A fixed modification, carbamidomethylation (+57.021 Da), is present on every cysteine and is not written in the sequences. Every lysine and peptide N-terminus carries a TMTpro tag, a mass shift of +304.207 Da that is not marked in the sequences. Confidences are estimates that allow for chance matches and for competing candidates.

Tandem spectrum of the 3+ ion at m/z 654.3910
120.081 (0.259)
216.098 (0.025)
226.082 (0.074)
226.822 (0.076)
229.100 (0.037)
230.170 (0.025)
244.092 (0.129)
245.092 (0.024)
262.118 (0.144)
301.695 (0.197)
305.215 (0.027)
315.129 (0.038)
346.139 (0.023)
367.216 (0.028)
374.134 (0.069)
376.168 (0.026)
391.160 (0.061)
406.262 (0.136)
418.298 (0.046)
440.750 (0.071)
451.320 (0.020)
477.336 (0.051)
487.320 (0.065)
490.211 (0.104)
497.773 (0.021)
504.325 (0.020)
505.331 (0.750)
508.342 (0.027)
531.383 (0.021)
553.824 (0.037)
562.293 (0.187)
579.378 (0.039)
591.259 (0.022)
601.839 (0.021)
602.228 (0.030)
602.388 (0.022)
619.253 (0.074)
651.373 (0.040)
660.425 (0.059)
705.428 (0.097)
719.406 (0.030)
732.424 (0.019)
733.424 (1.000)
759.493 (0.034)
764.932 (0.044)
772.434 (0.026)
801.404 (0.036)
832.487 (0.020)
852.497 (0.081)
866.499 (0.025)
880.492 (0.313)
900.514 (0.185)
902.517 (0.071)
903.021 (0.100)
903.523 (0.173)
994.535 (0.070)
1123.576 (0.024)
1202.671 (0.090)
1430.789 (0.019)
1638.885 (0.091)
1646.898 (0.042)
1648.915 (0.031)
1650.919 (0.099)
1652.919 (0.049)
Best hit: LIEVPVEYIAGK with a sodium ion in place of a proton (+21.982 Da); the site is not settled, probability 40%; or other, probability 60%
Neutral mass: 1960.151 Da
Identified fragments:
m/z 305.22: cleaved tag
m/z 418.30: b(1)
m/z 451.32: y(1)
m/z 508.34: y(2)
m/z 531.38: b(2)
m/z 579.38: y(3)
m/z 601.84: y(8)^2
m/z 651.37: y(9)^2
m/z 660.43: b(3)
m/z 759.49: b(4)
m/z 772.43: y(11)^2
m/z 1202.67: y(8)
m/z 1430.79: y(10)

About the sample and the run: enzyme=trypsin. Run on Orbitrap Fusion Lumos.